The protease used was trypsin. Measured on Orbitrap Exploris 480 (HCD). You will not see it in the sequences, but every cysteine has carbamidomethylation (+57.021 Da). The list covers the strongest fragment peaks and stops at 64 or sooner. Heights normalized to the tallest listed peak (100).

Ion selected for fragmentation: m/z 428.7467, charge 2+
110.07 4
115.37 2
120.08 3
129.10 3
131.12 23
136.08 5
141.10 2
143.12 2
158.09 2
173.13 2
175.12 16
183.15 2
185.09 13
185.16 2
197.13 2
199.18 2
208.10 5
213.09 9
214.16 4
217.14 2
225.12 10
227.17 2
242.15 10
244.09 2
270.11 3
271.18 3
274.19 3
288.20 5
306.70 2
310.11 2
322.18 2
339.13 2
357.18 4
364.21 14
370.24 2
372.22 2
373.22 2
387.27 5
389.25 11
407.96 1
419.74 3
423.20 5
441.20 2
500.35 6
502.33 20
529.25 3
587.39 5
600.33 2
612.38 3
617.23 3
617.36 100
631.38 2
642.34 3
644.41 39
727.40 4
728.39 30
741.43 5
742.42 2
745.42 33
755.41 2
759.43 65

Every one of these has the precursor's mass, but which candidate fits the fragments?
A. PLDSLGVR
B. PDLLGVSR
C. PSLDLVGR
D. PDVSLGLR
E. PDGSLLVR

Candidate E. How many b and y ions match? 3 for A, 4 for B, 3 for C, 5 for D and 9 for E.

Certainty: very strong, 99%
Peak labels: y1-NH3 = 158.09, y1 = 175.12, a2 = 185.09, b2 = 213.09, b3 = 270.11, y2 = 274.19, b4-H2O = 339.13, y3-NH3 = 370.24, y3 = 387.27, p-H2O++ = 419.74, y4 = 500.35, y5 = 587.39, y6 = 644.41, y7-H2O = 741.43, y7-NH3 = 742.42, y7 = 759.43